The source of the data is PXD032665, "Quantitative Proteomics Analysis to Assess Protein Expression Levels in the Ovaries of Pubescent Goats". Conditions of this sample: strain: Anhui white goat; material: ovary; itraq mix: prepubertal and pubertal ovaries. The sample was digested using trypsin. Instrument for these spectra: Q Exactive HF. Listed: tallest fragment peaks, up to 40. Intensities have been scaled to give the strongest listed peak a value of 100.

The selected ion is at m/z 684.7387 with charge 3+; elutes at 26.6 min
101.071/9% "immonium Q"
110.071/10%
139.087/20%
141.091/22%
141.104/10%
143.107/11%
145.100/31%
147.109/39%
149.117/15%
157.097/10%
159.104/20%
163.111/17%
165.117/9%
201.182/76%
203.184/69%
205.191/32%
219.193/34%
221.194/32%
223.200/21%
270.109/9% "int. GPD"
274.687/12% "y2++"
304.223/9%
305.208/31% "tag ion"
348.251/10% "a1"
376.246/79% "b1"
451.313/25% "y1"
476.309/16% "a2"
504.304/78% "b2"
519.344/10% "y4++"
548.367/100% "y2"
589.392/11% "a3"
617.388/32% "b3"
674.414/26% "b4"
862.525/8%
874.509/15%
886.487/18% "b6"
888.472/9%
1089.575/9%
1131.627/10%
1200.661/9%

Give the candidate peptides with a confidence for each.
- (+304.21)-AQLGPDEGK(+304.21)PK(+304.21) [confident]

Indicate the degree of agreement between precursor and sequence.
theoretical_mz=684.7454; error=-9.8 ppm.

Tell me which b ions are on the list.
b1, b2, b3, b4 and b6.

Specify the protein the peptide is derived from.
Histidine--tRNA ligase, cytoplasmic (A0A8C2P8T0), residues 43 to 53; the same sequence is also encoded elsewhere (other genes: 5).